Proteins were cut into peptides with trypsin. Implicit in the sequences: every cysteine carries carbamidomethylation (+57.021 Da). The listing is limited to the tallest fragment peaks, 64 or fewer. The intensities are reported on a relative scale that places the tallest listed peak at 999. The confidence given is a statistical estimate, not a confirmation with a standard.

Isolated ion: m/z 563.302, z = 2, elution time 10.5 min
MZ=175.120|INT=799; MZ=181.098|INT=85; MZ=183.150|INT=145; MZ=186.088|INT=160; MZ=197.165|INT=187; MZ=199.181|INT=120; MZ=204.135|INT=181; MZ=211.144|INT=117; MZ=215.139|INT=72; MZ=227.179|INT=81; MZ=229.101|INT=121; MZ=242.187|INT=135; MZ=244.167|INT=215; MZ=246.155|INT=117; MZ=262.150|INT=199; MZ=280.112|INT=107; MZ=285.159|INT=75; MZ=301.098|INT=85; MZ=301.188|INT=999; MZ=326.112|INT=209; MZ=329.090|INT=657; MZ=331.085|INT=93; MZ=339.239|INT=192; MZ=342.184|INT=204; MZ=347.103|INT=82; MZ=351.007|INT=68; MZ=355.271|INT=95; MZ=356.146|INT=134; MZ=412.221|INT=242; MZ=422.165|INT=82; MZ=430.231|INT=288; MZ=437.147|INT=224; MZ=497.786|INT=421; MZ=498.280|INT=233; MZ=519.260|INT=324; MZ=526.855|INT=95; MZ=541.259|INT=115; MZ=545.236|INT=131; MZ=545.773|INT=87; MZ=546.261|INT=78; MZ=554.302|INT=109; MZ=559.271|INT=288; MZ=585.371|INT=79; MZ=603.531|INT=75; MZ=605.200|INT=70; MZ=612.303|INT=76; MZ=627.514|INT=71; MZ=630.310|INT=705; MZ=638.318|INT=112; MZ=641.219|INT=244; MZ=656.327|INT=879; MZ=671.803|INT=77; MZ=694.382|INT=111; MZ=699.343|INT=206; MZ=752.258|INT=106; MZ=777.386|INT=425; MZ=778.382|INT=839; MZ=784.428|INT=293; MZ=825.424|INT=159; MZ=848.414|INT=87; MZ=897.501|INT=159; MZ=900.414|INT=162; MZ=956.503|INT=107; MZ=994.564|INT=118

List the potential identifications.
MPLKPEEPGK
Reliability: high, 99%

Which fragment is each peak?
y(2) 204.14
y(3) 301.19
y(4) 430.23
y(5) 559.27
y(6) 656.33
y(7) 784.43
y(8) 897.50
y(9) 994.56
y(9) 2+ 497.79
b(2) 229.10
b(3) 342.18
b(7) 825.42
y(4)-H2O 412.22
y(5)-H2O 541.26
y(6)-H2O 638.32
precursor-H2O 2+ 554.30
int PLK 339.24
int PEE 356.15
int PLKPEE 694.38

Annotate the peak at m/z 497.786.
The signal at m/z 497.786 is annotated y(9) 2+: the last 9 residues (PLKPEEPGK), charge 2+.

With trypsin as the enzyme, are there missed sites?
Zero.

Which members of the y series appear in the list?
y2, y3, y4, y5, y6, y7, y8 and y9.